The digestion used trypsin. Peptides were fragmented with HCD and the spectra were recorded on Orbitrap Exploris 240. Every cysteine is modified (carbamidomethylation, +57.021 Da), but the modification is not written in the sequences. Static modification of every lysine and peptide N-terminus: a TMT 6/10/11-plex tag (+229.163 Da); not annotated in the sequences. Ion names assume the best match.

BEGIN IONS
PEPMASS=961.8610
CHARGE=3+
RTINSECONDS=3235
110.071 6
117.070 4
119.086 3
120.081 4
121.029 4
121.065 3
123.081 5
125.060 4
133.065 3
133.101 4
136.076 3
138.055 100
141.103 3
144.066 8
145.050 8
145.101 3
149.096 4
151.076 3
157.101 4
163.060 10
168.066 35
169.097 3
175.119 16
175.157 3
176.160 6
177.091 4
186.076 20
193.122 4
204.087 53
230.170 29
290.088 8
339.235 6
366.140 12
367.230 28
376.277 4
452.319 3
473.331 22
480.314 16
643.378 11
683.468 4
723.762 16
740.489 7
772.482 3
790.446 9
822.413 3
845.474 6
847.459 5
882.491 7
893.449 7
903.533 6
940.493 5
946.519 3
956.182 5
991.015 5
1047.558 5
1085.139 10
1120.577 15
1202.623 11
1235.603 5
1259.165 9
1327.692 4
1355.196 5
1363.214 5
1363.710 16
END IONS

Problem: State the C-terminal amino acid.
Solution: Arginine (R).

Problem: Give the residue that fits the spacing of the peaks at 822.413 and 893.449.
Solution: That is a gap of 71.036, so it matches alanine (A) (residue mass 71.037).

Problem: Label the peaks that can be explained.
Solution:
mz,ion
175.119,y1 +R
822.413,y7
893.449,y8 +A
1120.577,y10 +QV
1235.603,y11 +D
847.459,y13++ +TK
940.493,y15++ +GE
991.015,y16++ +T
1047.558,y17++ +I
1202.623,y19++ +YF
1259.165,y20++ +I
367.230,b1 +H
480.314,b2 +I
643.378,b3 +Y
790.446,b4 +F
903.533,b5 +I
882.491,b11++
946.519,b12++ +Q
339.235,a1
452.319,a2
956.182,prec-NH3+++
110.071,Imm-H
120.081,Imm-F
136.076,Imm-Y
230.170,tag ion

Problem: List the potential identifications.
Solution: HIYFITGETKDQVANSAFVER (0.99)

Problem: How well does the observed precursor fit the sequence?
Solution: Expected m/z 961.8517; deviation +9.7 ppm.

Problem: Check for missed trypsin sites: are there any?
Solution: 1 missed: after K10.

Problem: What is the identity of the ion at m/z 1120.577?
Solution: The ion y10 gives the peak at m/z 1120.577; it corresponds to the last 10 residues (QVANSAFVER), charge 1+.